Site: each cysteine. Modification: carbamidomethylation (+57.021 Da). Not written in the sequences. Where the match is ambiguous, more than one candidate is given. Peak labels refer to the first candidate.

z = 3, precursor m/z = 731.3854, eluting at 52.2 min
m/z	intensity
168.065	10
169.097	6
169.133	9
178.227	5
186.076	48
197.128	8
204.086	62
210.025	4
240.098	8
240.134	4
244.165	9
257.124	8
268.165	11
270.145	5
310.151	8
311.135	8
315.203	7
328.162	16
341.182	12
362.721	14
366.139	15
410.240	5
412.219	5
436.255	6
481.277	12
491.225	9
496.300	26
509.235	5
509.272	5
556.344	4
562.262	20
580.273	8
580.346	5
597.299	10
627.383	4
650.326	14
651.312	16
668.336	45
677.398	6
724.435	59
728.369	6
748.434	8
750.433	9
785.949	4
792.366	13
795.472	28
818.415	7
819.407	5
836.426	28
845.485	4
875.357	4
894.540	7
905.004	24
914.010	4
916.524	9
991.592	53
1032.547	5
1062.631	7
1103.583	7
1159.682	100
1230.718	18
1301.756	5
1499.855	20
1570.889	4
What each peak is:
244.17	y2
315.20	y3
556.34	y6
627.38	y7
724.44	y8
362.72	y8 2+
795.47	y9
894.54	y10
991.59	y11
496.30	y11 2+
1062.63	y12
1159.68	y13
580.35	y13 2+
1230.72	y14
1301.76	y15
1499.86	y17
750.43	y17 2+
1570.89	y18
785.95	y18 2+
257.12	b2
328.16	b3
597.30	b6
668.34	b7
836.43	b9
1032.55	b11
1103.58	b12
240.10	b2-NH3
310.15	b3-H2O
311.14	b3-NH3
509.24	b5-NH3
580.27	b6-NH3
650.33	b7-H2O
651.31	b7-NH3
818.42	b9-H2O
819.41	b9-NH3
168.07	oxonium HexNAc-2H2O
186.08	oxonium HexNAc-H2O
204.09	oxonium HexNAc
366.14	oxonium HexHexNAc
914.01	Y0 2+
169.10	int. AP
169.13	int. PV-CO
197.13	int. PV
240.13	int. AAP
268.17	int. APV
270.15	int. APT
341.18	int. APTA
410.24	int. PAAAV
436.26	int. PAPVA
481.28	int. PAAAVA
509.27	int. PTAAPA
Ranking:
- QQAPT[Glycan:O-HexNAc1Hex1]AAPAPVAPAAAVAPK 90%
Monoisotopic mass: 2191.1372 Da
Matched intensity: 87%
Cleavages seen: 14 of 19
Neutral mass: 2191.134 Da

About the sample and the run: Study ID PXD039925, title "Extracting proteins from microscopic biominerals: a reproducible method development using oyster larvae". The sample was sourced from Magallana hongkongensis. Recorded for this sample: material: larval shell; time: larva. Cleavage enzyme: trypsin. For these measurements the instrument was Orbitrap Fusion Lumos and fragmentation was done by HCD.